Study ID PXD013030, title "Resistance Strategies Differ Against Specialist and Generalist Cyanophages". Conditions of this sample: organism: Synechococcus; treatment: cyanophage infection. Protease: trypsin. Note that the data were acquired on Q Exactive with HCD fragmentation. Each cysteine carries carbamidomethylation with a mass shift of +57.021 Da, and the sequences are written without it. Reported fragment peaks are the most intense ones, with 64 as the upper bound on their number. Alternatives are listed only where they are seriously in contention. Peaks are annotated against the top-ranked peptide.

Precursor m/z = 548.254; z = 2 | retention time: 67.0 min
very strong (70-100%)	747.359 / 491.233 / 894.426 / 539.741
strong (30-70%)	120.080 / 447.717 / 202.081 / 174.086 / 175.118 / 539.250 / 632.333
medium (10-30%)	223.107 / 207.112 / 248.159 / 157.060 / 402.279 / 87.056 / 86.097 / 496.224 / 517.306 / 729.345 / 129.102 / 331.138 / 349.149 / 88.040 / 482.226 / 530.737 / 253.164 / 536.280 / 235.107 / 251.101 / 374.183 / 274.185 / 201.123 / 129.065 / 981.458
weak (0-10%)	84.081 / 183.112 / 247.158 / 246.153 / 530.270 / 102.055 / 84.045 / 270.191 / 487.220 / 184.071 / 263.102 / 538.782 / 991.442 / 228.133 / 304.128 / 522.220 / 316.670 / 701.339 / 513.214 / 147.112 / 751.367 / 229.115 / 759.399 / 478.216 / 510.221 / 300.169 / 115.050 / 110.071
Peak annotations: imm. K-NH3 84.081 | a1 87.056 | imm. D 88.040 | imm. F 120.080 | a2 174.086 | y1 175.118 | b2-H2O 184.071 | b2 202.081 | internal-SF-CO 207.112 | internal-SF 235.107 | internal-FD 263.102 | y2 274.185 | y5++ 316.670 | b3-H2O 331.138 | b3 349.149 | y6++ 374.183 | y3 402.279 | y7++ 447.717 | y8-H2O++ 482.226 | y8++ 491.233 | y4 517.306 | precursor-H2O++ 539.250 | precursor-NH3++ 539.741 | y5 632.333 | y6-H2O 729.345 | y6 747.359 | y7 894.426 | y8 981.458
Peptide candidates:
#1 NSFDDDKVR	0.99
Modified residues: none
Calculated monoisotopic mass: 1094.4993 Da
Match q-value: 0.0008
Observed mass: 1094.493 Da
Peptide ends: one end was not made by the enzyme
Residues the ladder does not order: none